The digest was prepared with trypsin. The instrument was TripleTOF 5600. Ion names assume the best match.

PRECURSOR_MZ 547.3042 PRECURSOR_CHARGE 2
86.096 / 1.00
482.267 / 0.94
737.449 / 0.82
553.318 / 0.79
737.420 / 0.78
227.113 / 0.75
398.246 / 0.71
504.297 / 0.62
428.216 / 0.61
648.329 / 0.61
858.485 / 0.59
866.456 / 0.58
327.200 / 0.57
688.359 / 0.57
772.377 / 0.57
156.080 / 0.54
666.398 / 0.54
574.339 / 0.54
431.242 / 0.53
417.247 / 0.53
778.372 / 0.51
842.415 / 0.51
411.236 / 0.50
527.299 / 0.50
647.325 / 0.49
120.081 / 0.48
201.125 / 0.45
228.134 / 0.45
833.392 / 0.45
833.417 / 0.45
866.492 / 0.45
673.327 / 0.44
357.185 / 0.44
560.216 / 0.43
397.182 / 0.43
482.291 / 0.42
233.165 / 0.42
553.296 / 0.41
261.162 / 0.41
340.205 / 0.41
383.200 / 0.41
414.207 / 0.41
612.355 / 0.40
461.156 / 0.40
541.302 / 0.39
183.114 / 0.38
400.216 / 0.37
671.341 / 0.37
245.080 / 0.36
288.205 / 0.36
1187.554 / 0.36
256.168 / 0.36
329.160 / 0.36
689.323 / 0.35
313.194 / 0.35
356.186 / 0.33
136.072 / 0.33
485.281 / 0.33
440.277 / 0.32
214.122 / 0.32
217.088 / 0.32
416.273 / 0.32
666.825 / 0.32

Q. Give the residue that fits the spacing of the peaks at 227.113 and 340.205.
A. Gap: 113.092 | Match: leucine or isoleucine (L/I) | Residue mass: 113.084

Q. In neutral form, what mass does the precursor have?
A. It comes to 1092.594 Da, via (m/z − 1.00728) × 2.

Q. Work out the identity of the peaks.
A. 227.113 = y2 | 340.205 = y3 | 411.236 = y4 | 482.267 = y5 | 553.318 = y6 | 866.456 = y9 | 541.302 = b5 | 612.355 = b6 | 86.096 = imm L/I

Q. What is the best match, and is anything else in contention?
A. ARALEAAALAH (highly likely, 90%)

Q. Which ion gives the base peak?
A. mz=86.096; ion=imm L/I; description=the immonium ion of leucine or isoleucine

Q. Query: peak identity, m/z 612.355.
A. At m/z 612.355: b6, corresponding to the first 6 residues (ARALEA), charge 1+.

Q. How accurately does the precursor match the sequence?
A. Using the theoretical m/z of 547.3093, one obtains an error of -9.3 ppm.